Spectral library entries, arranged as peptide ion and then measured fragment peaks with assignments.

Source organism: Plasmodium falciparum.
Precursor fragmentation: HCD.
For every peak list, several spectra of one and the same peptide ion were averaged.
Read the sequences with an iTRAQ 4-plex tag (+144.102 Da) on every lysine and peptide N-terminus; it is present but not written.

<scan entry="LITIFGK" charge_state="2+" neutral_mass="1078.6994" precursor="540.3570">
<mz>495.306 348.237 291.215 145.109 709.438 454.315 822.522 608.390 935.606 258.194 136.076 110.071 378.248 230.198 664.341 472.326 404.300 567.400 129.102 371.278 461.321 531.353 228.182 310.214 183.113 215.139 428.301 472.289 687.360 187.144 175.119 246.193 585.412 227.176 159.092 494.305 157.097 804.512 289.211 405.259 201.124 691.427 518.344 438.284 557.415 493.302 419.310 199.181 708.438 388.232 197.128 233.165 147.113 665.408 130.065 406.240 402.247 301.199 127.087 183.150 444.331 420.259 732.479 917.596</mz>
<intensity>999 631 599 575 450 396 385 353 217 174 122 119 113 110 100 95 95 93 91 69 63 61 59 52 49 46 45 43 41 39 38 38 36 35 34 34 30 30 30 30 29 28 27 27 27 26 24 24 24 24 23 23 22 22 22 21 21 21 20 20 19 19 18 18</intensity>
<ann>"y3" "y2" "y1" "cleaved tag" "y5" "b3-H2O" "y6" "y4" "" "b1" "" "" "" "a1" "" "b3" "" "b4-H2O" "" "b2" "" "precursor-H2O++" "" "" "" "internal IT" "" "" "" "internal IT-CO" "" "" "b4" "" "" "" "" "y6-H2O" "" "" "" "y5-H2O" "" "" "a4" "" "" "" "" "" "internal IT-H2O" "" "" "" "" "" "" "" "" "" "a3" "" "b5" ""</ann>
</scan>
Conf.: high